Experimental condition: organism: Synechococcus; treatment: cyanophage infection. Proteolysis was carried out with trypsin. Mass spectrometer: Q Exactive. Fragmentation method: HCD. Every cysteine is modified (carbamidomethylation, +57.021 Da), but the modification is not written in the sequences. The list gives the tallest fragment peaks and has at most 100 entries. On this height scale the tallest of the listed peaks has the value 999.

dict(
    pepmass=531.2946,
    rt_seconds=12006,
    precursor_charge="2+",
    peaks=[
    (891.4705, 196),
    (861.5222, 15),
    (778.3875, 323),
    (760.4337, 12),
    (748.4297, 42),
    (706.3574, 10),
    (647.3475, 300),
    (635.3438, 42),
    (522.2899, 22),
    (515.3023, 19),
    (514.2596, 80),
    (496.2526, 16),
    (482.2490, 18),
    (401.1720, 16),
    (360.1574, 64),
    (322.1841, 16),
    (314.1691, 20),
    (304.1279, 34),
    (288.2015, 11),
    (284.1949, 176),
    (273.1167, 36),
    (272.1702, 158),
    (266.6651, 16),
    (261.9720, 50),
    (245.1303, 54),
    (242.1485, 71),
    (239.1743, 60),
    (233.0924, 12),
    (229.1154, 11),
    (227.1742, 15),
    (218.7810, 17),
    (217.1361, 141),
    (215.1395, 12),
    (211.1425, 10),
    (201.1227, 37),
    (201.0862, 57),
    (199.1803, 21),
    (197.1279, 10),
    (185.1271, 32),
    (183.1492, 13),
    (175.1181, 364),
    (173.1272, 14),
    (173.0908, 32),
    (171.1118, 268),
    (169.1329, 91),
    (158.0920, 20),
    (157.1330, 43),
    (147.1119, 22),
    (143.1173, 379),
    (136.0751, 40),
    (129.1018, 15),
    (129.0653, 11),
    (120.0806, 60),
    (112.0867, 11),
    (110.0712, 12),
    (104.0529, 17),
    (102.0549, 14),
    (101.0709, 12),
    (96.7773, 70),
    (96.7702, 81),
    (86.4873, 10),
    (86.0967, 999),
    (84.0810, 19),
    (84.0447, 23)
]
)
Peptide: GLLMDPLFR (98%)
Modified residues: none | Molecular formula: C49H80N12O12S | Theoretical neutral mass: 1060.5739 Da | Matched intensity: 71% | Bonds covered: 6 of 8 | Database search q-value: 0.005
Annotated peaks: 175.1181 (y1+); 322.1841 (y2+); 266.6651 (y4++); 647.3475 (y5+); 778.3875 (y6+); 891.4705 (y7+); 171.1118 (b2+); 284.1949 (b3+); 158.0920 (y1-NH3+); 143.1173 (a2+); 522.2899 (prec-H2O++); 183.1492 (int(PL-CO)); 199.1803 (int(LL-CO)); 211.1425 (int(PL)); 217.1361 (int(LM-CO)); 227.1742 (int(LL)); 245.1303 (int(LM)); 360.1574 (int(LMD)); 86.0967 (immonium L/I); 104.0529 (immonium M); 112.0867 (immonium R-NH3); 120.0806 (immonium F)